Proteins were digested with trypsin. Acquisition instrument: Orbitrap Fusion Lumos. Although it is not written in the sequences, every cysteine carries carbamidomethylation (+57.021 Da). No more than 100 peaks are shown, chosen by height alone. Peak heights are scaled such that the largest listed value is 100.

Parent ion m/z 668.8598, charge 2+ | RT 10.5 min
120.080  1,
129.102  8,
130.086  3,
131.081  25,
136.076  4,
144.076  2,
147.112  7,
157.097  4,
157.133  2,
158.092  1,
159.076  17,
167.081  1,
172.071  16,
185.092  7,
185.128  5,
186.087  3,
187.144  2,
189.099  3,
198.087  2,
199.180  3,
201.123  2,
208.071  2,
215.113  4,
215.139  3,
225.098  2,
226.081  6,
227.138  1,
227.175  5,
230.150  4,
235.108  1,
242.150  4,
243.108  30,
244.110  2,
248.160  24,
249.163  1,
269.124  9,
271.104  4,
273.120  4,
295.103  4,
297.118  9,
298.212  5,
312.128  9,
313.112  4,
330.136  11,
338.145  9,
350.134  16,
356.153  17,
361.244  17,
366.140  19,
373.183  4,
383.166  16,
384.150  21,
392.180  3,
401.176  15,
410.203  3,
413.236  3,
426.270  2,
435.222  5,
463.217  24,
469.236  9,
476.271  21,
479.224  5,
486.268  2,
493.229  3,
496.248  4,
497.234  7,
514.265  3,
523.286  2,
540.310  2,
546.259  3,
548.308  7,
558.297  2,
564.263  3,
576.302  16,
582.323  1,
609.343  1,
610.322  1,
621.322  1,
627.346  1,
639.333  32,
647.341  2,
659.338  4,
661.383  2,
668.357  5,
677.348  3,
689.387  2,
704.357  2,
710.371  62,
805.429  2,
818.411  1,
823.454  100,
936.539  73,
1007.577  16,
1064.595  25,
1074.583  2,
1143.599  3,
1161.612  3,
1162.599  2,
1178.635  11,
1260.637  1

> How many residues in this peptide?
Peptide length = 13 residues.

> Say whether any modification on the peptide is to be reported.
The answer is no.

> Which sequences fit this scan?
SANGAILAYDITK (prob. 99%)

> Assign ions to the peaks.
y1 = 147.112; y2 = 248.160; y3 = 361.244; y4 = 476.271; y5 = 639.333; y6 = 710.371; y7 = 823.454; y8 = 936.539; y9 = 1007.577; y10 = 1064.595; y11 = 1178.635; b2 = 159.076; b3 = 273.120; b4 = 330.136; b5 = 401.176; b6 = 514.265; b7 = 627.346; y1-H2O = 129.102; y1-NH3 = 130.086; y2-H2O = 230.150; y5-H2O = 621.322; y11-NH3 = 1161.612; b4-H2O = 312.128; b4-NH3 = 313.112; b5-H2O = 383.166; b5-NH3 = 384.150; b6-H2O = 496.248; b6-NH3 = 497.234; b7-NH3 = 610.322; a2 = 131.081; a5 = 373.183; a6 = 486.268; internal-NG-CO = 144.076; internal-AI-CO = 157.133; internal-AN-CO = 158.092; internal-NG = 172.071; internal-AI = 185.128; internal-AN = 186.087; internal-IT-CO = 187.144; internal-IL-CO = 199.180; internal-IT = 215.139; internal-IL = 227.175; internal-AY = 235.108; internal-GAI = 242.150; internal-ANG = 243.108; internal-AIL = 298.212; internal-AYD = 350.134; internal-YDI = 392.180; internal-LAYD = 463.217; internal-YDIT = 493.229; imm(Y) = 136.076; internal-ANG iso1 = 244.110; y2 iso1 = 249.163

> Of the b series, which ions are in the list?
b2, b3, b4, b5, b6 and b7.